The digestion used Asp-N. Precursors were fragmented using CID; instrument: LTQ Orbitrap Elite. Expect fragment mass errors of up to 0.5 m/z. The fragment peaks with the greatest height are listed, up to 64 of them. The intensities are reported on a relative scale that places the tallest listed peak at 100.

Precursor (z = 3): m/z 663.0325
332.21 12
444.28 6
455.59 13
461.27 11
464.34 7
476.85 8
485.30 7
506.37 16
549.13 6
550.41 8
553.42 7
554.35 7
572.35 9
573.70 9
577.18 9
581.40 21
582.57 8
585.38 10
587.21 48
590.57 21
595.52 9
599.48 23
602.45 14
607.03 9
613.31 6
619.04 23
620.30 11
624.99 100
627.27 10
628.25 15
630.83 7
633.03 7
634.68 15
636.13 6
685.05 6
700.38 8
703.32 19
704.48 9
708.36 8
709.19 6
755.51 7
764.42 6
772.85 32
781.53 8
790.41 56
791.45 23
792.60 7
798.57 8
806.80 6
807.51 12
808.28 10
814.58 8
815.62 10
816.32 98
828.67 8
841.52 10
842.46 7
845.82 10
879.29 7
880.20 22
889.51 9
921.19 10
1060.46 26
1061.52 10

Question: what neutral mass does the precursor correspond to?
Neutral mass = 3 × (m/z − 1.00728) = 1986.076 Da.

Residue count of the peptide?
The peptide is 18 residues long.

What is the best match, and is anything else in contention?
DLKSKNKIGNVSIEEGQK, probability 99%

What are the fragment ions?
ion	m/z
y3	332.21
y4	461.27
y6	703.32
y7	790.41
y8	889.51
y10	1060.46
y13(2+)	708.36
y14(2+)	772.85
y15(2+)	816.32
y16(2+)	880.20
y17(3+)	624.99
b4	444.28
b5	572.35
b7	814.58
b8(2+)	464.34
b11(2+)	599.48
b15(2+)	828.67
b17(2+)	921.19
b5-H2O	554.35
b11-H2O(2+)	590.57
y11(2+) or y16(3+)	587.21
y6 M+1	704.48
y7 M+1	791.45
y10 M+1	1061.52

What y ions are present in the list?
y3, y4, y6, y7, y8, y10, y13, y14, y15, y16 and y17.